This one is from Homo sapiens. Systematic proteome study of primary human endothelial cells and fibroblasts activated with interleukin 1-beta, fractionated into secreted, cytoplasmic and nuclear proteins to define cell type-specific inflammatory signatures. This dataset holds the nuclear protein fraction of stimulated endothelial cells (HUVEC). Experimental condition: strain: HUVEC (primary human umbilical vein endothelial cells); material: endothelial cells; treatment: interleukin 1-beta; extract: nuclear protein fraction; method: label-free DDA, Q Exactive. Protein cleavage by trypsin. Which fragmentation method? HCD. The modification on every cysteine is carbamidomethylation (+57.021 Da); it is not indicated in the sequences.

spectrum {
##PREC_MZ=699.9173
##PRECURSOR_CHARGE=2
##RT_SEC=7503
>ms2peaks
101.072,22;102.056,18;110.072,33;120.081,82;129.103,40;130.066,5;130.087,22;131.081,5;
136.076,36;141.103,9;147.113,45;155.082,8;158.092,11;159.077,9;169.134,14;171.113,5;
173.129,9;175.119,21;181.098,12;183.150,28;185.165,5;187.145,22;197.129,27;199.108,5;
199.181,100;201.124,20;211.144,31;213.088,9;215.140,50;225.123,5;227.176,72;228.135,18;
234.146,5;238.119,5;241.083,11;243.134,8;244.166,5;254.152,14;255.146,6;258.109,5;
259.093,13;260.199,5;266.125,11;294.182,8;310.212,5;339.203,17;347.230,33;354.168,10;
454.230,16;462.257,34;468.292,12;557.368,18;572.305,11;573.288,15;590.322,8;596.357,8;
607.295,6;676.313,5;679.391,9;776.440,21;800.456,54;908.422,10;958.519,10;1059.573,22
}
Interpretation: LLITGTPLQN[Deamidated]SLK, 99%
Calculated monoisotopic mass: 1397.8130 Da | Error: +5.0 ppm | Matched intensity: 43% | Bonds covered: 9 of 12
Fragment assignments: a2 199.181, b2 227.176, y7 800.456, y1 147.113, y1-H2O 129.103, y4 462.257, y3 347.230, immonium Q 101.072, y1-NH3 130.087, y10 1059.573, internal PLQ 339.203, internal PLQN[Deamidated] 454.230, y5-NH3 573.288, y5-H2O 572.305, y9 958.519, y5 590.322, y2 260.199